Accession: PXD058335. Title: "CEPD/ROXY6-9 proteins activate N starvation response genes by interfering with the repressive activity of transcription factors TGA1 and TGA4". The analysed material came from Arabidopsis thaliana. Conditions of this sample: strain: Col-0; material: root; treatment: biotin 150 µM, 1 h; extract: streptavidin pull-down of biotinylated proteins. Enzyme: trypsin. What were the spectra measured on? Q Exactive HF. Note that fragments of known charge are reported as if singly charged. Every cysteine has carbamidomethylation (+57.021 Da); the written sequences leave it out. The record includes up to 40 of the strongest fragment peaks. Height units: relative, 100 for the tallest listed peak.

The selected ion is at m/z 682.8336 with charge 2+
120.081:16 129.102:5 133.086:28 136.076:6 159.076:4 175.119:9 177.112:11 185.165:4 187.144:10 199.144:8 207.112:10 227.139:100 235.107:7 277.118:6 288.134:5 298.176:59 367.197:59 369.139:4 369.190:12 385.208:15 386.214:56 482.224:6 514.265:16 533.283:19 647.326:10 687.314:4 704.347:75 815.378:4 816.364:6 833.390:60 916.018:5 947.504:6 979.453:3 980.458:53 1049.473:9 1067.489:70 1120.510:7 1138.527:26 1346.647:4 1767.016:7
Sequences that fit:
1. [Formyl]-VVASFEGNFPNR [0.90]
Calculated mass: 1363.6521 Da | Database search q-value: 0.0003 | Observed mass: 1363.653 Da | Order not shown by the fragments: V1-V2, P10-N11
Fragment annotation:
| m/z | ion |
|---|---|
| 120.08 | imm. F |
| 159.08 | int AS |
| 175.12 | y1 |
| 199.14 | a2 |
| 207.11 | int SF-CO |
| 227.14 | b2 |
| 235.11 | int SF |
| 277.12 | int FE |
| 298.18 | b3 |
| 367.20 | b4-H2O |
| 369.19 | y3-NH3 |
| 385.21 | b4 |
| 386.21 | y3 |
| 482.22 | y8-NH3++ |
| 514.27 | b5-H2O |
| 533.28 | y4 |
| 647.33 | y5 |
| 687.31 | y6-NH3 |
| 704.35 | y6 |
| 815.38 | y7-H2O |
| 816.36 | y7-NH3 |
| 833.39 | y7 |
| 979.45 | b9 |
| 980.46 | y8 |
| 1049.47 | y9-H2O |
| 1067.49 | y9 |
| 1120.51 | y10-H2O |
| 1138.53 | y10 |